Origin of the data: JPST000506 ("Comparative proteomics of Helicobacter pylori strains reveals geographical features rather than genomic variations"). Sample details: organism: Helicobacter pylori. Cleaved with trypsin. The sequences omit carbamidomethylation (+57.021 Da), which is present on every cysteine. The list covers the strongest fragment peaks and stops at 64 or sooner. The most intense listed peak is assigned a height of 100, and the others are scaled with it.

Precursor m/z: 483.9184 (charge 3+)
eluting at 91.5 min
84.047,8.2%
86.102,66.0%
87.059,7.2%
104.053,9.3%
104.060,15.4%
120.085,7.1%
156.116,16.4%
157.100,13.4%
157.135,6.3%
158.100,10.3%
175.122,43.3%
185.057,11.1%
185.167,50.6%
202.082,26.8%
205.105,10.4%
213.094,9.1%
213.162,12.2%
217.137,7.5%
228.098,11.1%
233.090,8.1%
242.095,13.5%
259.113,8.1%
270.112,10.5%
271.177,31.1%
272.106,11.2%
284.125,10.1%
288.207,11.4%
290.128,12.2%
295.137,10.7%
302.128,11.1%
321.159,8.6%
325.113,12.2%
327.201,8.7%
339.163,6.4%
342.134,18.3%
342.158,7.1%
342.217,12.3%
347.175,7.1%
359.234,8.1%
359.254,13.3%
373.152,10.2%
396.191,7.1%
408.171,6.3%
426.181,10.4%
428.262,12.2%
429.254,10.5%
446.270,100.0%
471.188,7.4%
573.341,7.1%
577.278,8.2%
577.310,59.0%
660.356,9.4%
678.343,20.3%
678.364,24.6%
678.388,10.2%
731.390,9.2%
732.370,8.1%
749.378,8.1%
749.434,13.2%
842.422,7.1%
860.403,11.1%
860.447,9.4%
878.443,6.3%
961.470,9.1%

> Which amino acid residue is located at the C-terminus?
R = arginine.

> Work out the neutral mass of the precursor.
1448.733 Da, obtained as 3 × (m/z − 1.00728).

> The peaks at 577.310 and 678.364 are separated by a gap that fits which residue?
They sit 101.054 apart, and that matches threonine (T) (residue mass 101.048).

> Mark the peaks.
- imm(M), 104.053
- y1, 175.122
- a2, 185.167
- int. NS, 202.082
- b2, 213.162
- y2-NH3, 271.177
- y2, 288.207
- b3, 327.201
- y3-NH3, 342.217
- y3, 359.234
- y4-H2O, 428.262
- y4-NH3, 429.254
- y4, 446.270
- y5, 577.310
- y6-H2O, 660.356
- y6, 678.364
- y7-H2O, 731.390
- y7-NH3, 732.370
- y8, 878.443
- y9-H2O, 961.470

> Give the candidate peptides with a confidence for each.
LVNSGTEATMSAIR - 99%

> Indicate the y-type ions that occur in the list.
y1, y2, y3, y4, y5, y6 and y8.

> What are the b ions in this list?
b2 and b3.

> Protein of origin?
Glutamate-1-semialdehyde 2,1-aminomutase (hemL, Q9ZMD0, Helicobacter pylori), residues 113 to 126.

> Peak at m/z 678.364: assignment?
The annotation at m/z 678.364 is y6, which stands for the last 6 residues (TMSAIR), charge 1+.